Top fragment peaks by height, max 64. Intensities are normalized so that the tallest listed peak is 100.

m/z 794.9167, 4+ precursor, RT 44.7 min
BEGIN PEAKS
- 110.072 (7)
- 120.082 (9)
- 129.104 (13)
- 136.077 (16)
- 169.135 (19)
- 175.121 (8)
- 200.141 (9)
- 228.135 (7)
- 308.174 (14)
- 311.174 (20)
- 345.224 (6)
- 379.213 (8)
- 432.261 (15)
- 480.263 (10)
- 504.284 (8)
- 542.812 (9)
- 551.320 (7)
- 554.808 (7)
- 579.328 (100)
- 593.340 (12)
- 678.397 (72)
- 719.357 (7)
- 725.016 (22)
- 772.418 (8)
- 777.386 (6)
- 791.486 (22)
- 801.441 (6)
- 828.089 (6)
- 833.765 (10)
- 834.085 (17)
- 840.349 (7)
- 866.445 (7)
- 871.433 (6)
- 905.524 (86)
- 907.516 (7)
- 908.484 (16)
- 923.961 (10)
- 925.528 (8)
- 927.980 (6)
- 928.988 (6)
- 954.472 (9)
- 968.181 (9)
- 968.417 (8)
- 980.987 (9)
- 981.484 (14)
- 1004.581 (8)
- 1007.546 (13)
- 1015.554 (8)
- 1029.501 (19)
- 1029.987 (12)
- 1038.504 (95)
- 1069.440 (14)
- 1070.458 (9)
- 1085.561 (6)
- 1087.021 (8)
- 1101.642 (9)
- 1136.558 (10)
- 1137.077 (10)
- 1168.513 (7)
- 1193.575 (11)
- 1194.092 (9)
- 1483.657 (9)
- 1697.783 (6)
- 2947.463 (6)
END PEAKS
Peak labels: 175.121 [y1 +R], 345.224 [y3 +AV], 432.261 [y4 +S], 579.328 [y5 +F], 678.397 [y6 +V], 791.486 [y7 +L], 905.524 [y8 +N], 1004.581 [y9 +V], 1101.642 [y10 +P], 551.320 [y10^2+], 308.174 [b3 +GIH], 379.213 [b4 +A], 480.263 [b5 +T], 593.340 [b6 +I], 908.484 [b9 +SDL], 1007.546 [b10 +V], 504.284 [b10^2+], 554.808 [b11^2+ +T], 772.418 [b15^2+], 866.445 [b17^2+ +GM], 923.961 [b18^2+ +D], 980.987 [b19^2+ +N], 1038.504 [b20^2+ +D], 1087.021 [b21^2+ +P], 725.016 [b21^3+], 1136.558 [b22^2+ +V], 1193.575 [b23^2+ +N], 542.812 [y10-17^2+], 777.386 [b8-18], 1029.501 [b20-18^2+], 1029.987 [b20-17^2+], 200.141 [internal NL-28], 228.135 [internal NL], 311.174 [internal PVN], 110.072 [immonium H], 120.082 [immonium F], 981.484 [b19^2+ isotope]
Matches:
#1 GIHATISDLVTQAHVGMDNDPVNLVFSAVR, secure, 99%
PTMs: none; Calculated monoisotopic mass: 3175.6084 Da; Mass error: +9.2 ppm; Observed mass: 3175.638 Da; Cleavage: one end was not made by the enzyme; Order not fixed by the main ion series: G1-H3, S7-L9, Q12-V15, G16-M17, A28-V29

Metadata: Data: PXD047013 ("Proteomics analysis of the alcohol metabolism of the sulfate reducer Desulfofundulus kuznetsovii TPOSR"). Sample source (organism): Desulfofundulus sp. TPOSR. Sample conditions: strain: TPOSR (DSM 110707); genome: GCF_011393055.1; material: cells; treatment: methanol (20 mM) as electron donor; time: mid-exponential phase. Proteins were cut into peptides with trypsin. Spectra were recorded on Orbitrap Exploris 480 using HCD fragmentation.